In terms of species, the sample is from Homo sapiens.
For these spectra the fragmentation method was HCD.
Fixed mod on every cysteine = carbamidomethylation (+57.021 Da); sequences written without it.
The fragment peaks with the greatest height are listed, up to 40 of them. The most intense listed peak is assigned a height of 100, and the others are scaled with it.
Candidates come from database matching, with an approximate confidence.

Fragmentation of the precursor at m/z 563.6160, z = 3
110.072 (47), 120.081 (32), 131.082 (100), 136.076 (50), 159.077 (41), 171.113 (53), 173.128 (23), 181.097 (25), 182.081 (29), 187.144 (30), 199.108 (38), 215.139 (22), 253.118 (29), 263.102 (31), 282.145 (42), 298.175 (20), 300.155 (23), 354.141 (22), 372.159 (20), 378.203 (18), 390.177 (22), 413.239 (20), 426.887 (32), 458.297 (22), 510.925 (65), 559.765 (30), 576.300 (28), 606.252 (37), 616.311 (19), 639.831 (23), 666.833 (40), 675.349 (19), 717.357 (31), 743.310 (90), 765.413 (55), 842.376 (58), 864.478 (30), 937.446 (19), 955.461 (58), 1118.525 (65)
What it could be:
* SAPTTLYLVHTDHAY (99%)
Modified residues: none
Monoisotopic mass: 1687.8206 Da
Bond coverage: 12 of 14
Protein's organism: Homo sapiens
Precursor neutral mass: 1687.826 Da
Stretches of unproven order: S1-A2, T11-D12
Peaks accounted for:
182.081  y1
253.118  y2
390.177  y3
606.252  y5
743.310  y6
372.159  y6^2
842.376  y7
955.461  y8
1118.525  y9
559.765  y9^2
616.311  y10^2
666.833  y11^2
717.357  y12^2
510.925  y13^3
159.077  b2
937.446  y8-18
131.082  a2
171.113  PT-28 internal
181.097  PT-18 internal
187.144  TL-28 internal
199.108  PT internal
215.139  TL internal
282.145  PTT-18 internal
300.155  PTT internal
354.141  HTD internal
378.203  TLY internal
413.239  PTTL internal
576.300  PTTLY internal
110.072  imm H
136.076  imm Y